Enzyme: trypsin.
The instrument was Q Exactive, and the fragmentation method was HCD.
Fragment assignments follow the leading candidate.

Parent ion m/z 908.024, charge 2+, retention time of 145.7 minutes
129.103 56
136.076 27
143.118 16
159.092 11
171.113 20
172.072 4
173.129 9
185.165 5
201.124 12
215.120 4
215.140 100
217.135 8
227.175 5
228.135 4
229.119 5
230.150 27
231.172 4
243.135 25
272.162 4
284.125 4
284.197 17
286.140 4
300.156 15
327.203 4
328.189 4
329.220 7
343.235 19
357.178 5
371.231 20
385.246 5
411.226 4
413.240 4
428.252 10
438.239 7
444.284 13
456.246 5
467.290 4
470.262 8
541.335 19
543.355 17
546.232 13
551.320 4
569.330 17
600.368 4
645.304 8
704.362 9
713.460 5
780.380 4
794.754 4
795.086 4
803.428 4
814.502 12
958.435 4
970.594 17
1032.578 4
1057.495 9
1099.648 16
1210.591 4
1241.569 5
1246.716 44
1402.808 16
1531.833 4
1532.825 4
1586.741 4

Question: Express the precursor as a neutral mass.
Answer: 1814.033 Da. Working: subtract the proton mass 1.00728 from the m/z, then multiply by 2.

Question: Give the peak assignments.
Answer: 215.140 y2 +PV | 343.235 y3 +K | 444.284 y4 +T | 543.355 y5 +V | 713.460 y7 +GI | 814.502 y8 +T | 970.594 y10 +GV | 1099.648 y11 +E | 1246.716 y12 +F | 1402.808 y14 +GV | 1531.833 y15 +E | 171.113 b2 +GL | 284.197 b3 +L | 413.240 b4 +E | 470.262 b5 +G | 569.330 b6 +V | 551.320 b6-18 | 143.118 a2 | 385.246 a4 | 541.335 a6 | 173.129 int. VT-28 | 201.124 int. VT | 227.175 int. LL | 230.150 int. TK | 243.135 int. LE | 272.162 int. TGI | 286.140 int. EGV | 300.156 int. LEG | 327.203 int. TKP | 329.220 int. VTK | 371.231 int. VTGI | 1532.825 y15 13C

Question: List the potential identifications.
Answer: GLLEGVFEGVTGIVTKPV
Match probability: 0.99